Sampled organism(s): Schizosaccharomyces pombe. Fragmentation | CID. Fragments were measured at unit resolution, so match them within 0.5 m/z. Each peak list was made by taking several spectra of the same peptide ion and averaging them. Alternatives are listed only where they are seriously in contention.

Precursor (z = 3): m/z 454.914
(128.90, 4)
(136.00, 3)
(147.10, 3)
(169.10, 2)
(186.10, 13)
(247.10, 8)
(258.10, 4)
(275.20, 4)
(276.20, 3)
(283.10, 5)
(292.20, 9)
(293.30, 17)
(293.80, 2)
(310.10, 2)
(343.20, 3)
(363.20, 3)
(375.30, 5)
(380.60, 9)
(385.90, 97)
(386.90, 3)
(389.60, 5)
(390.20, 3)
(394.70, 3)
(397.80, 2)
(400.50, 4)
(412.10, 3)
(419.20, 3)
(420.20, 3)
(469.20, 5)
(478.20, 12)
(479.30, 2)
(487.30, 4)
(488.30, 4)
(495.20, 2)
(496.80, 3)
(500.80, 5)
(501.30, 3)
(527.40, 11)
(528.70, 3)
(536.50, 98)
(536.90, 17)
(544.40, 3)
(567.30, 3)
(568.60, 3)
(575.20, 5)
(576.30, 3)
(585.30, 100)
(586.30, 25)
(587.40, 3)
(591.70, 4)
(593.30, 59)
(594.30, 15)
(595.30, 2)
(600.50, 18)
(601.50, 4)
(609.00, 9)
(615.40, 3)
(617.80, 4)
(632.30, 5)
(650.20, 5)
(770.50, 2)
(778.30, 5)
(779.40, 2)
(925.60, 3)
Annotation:
m/z 147.10: y1 +K
m/z 375.30: y3 +VE
m/z 488.30: y4 +L
m/z 585.30: y5 +P
m/z 293.30: y5^2
m/z 770.50: y7 +GK
m/z 385.90: y7^2
m/z 500.80: y9^2 +DD
m/z 536.50: y10^2 +A
m/z 600.50: y11^2 +K
m/z 292.20: b2 +YK
m/z 363.20: b3 +A
m/z 478.20: b4 +D
m/z 593.30: b5 +D
m/z 650.20: b6 +G
m/z 778.30: b7 +K
m/z 544.40: b10^2 +PLV
m/z 609.00: b11^2 +E
m/z 258.10: y2-H2O
m/z 567.30: y5-H2O
m/z 527.40: y10-H2O^2
m/z 575.20: b5-H2O
m/z 380.60: b7-H2O^2
m/z 479.30: b4 M+1
m/z 586.30: y5 M+1
m/z 594.30: b5 M+1
m/z 779.40: b7 M+1
Proposed peptide: YKADDGKPLVEK [0.99]
PTMs: none
Elemental formula: C61H99N15O20
Calculated monoisotopic mass: 1361.7191 Da
Organism: Schizosaccharomyces pombe
Order not fixed by the main ion series: none